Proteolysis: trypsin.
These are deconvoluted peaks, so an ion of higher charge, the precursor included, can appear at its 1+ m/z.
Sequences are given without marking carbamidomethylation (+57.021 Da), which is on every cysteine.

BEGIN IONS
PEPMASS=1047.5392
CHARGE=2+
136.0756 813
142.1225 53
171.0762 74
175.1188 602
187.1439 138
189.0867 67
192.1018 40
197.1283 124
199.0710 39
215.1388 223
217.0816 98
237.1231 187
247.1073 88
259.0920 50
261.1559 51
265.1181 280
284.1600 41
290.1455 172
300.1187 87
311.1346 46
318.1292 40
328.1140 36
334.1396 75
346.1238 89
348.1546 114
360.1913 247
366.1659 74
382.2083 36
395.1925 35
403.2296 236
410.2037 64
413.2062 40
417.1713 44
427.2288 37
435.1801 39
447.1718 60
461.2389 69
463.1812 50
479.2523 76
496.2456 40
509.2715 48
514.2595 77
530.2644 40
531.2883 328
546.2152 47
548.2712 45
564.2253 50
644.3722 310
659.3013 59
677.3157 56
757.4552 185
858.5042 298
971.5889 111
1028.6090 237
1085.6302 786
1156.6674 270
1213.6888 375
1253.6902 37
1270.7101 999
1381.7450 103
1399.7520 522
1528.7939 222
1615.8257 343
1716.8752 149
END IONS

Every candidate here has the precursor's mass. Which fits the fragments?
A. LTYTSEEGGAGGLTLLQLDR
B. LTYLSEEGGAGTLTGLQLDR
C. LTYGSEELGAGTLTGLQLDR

Answer: A

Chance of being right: 99%
Identified fragments: imm Y = 136.0756, internal-TS-18 = 171.0762, y1 = 175.1188, a2 = 187.1439, internal-TS = 189.0867, b2-18 = 197.1283, internal-SE-18 = 199.0710, b2 = 215.1388, internal-SE = 217.0816, internal-TY-28 = 237.1231, internal-TY-18 = 247.1073, internal-EE = 259.0920, internal-TY = 265.1181, y2 = 290.1455, internal-TSE-18 = 300.1187, internal-TSE = 318.1292, internal-SEE-18 = 328.1140, internal-SEE = 346.1238, internal-TYT-18 = 348.1546, b3-18 = 360.1913, internal-TYT = 366.1659, y3 = 403.2296, internal-TSEE = 447.1718, b4-18 = 461.2389, b4 = 479.2523, y4-17 = 514.2595, y4 = 531.2883, b5-18 = 548.2712, y5 = 644.3722, b6-18 = 677.3157, y6 = 757.4552, y7 = 858.5042, y8 = 971.5889, y9 = 1028.6090, y10 = 1085.6302, y11 = 1156.6674, y12 = 1213.6888, y13-17 = 1253.6902, y13 = 1270.7101, y14-18 = 1381.7450, y14 = 1399.7520, y15 = 1528.7939, y16 = 1615.8257, y17 = 1716.8752